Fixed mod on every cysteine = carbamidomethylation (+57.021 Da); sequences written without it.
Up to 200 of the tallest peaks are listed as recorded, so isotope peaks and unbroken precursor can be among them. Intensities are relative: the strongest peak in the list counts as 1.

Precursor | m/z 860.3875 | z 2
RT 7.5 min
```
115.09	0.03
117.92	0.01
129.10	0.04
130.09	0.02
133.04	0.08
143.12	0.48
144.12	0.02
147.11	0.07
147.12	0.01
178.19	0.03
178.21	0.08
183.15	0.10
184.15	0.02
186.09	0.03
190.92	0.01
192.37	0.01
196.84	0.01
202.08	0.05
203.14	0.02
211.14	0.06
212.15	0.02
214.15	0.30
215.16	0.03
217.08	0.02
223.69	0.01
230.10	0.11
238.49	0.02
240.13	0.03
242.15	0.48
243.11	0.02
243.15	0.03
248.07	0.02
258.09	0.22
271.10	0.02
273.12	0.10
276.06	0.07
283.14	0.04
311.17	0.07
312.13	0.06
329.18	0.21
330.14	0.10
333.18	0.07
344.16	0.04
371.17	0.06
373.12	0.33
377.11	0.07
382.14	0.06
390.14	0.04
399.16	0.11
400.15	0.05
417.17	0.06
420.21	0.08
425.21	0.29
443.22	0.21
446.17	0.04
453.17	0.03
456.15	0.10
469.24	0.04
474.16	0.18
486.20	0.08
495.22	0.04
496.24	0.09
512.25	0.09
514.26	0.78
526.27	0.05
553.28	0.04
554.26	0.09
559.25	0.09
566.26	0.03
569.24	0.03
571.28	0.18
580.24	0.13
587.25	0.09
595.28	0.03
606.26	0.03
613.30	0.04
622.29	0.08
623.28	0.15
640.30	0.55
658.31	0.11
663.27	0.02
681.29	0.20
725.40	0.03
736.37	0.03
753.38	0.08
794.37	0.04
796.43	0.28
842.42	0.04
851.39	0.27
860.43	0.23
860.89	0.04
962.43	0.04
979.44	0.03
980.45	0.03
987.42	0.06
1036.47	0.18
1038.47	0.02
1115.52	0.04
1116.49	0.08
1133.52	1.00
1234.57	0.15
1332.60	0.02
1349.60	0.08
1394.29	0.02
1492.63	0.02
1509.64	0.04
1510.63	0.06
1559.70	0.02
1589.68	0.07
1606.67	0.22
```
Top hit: LPCDTPGQGLTCSGEK
ID confidence: near certain
Modifications: only the fixed ones | Molecular formula: C69H114N20O27S2 | Calculated mass: 1718.7604 Da | Precursor mass error: +0.0 ppm | Intensity explained: 37% | Backbone bonds with an ion: 14 of 15
Matched peaks: 129.10: y1-H2O; 130.09: y1-NH3; 133.04: C(cam) immonium; 147.11: y1; 183.15: a2; 184.15: a2 iso1; 211.14: b2; 212.15: b2 iso1; 243.11: internal GQG; 283.14: internal PGQ; 333.18: y3; 371.17: b3; 373.12: internal PCD; 377.11: internal CDT; 420.21: y4; 474.16: internal PCDT; 486.20: b4; 559.25: a5; 569.24: b5-H2O; 580.24: y5; 587.25: b5; 663.27: y6-H2O; 681.29: y6; 794.37: y7; 851.39: y8; 962.43: y9-NH3; 979.44: y9; 980.45: y9 iso1; 1036.47: y10; 1115.52: y11-H2O; 1116.49: y11-NH3; 1133.52: y11; 1234.57: y12; 1349.60: y13; 1509.64: y14; 1606.67: y15

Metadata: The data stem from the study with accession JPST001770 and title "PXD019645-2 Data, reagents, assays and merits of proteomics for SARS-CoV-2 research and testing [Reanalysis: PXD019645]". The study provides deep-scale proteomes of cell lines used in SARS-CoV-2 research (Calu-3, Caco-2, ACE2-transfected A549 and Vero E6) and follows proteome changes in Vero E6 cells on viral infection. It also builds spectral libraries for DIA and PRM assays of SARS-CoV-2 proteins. Digestion was done with trypsin. Data were collected on Orbitrap Fusion Lumos.